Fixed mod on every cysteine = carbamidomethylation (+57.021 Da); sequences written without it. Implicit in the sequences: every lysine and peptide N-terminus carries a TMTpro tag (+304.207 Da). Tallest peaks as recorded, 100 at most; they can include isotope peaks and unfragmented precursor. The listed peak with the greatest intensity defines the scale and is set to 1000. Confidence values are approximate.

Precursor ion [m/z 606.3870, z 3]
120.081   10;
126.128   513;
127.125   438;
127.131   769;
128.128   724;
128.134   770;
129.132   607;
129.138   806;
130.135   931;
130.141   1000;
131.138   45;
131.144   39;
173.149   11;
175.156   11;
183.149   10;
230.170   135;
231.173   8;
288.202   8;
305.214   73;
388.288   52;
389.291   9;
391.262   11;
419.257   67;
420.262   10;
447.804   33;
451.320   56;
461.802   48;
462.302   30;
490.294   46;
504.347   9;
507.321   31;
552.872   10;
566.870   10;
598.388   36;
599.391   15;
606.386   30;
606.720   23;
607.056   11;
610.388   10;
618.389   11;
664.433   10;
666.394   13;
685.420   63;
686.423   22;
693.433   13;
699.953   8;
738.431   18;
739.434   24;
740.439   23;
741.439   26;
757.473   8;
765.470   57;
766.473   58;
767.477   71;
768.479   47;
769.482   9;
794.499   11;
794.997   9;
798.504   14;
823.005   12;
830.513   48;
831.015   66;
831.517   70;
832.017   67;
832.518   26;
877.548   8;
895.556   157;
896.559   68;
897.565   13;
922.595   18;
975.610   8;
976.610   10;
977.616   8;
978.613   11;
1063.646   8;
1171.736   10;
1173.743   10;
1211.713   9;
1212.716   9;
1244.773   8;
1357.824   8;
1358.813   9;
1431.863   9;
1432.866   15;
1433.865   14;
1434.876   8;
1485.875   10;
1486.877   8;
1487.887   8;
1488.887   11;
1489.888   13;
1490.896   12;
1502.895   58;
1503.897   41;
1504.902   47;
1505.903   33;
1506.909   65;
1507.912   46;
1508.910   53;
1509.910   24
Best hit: NAKPLSFK, secure, 99%
Mass error: -0.0 ppm; Share of listed intensity explained: 82%; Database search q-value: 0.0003; From protein: Peptidyl-prolyl cis-trans isomerase FKBP3 (FKBP3, Q00688); Location: 158-165; Taxon: Homo sapiens; Precursor neutral mass: 1816.139 Da; Order not fixed by the main ion series: none
Assigned peaks:
y1 +K	451.320
y2 +F	598.388
y3 +S	685.420
y4 +L	798.504
y5 +P	895.556
y6++ +K	664.433
y7++ +A	699.953
b1 +N	419.257
b2 +A	490.294
b3 +K	922.595
b3++	461.802
b5++ +PL	566.870
b6++ +S	610.388
y5-H2O	877.548
a1	391.262
p+++	606.386
Imm-F	120.081
whole tag	305.214
reporter ion	126.128
reporter ion	127.125
reporter ion	127.131
reporter ion	128.128
reporter ion	128.134
reporter ion	129.132
reporter ion	129.138
reporter ion	130.135
reporter ion	130.141
reporter ion	131.138
reporter ion	131.144
b1 13C	420.262
b3++ 13C	462.302
y2 13C	599.391
p+++ 13C	606.720
p+++ 13C2	607.056
y3 13C	686.423
y5 13C	896.559
y5 13C2	897.565

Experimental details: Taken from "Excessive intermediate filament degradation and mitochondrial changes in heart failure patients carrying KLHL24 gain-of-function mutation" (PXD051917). Derived from Homo sapiens. The proteins underwent trypsin digestion. Fragmentation: HCD; instrument: Orbitrap Exploris 480.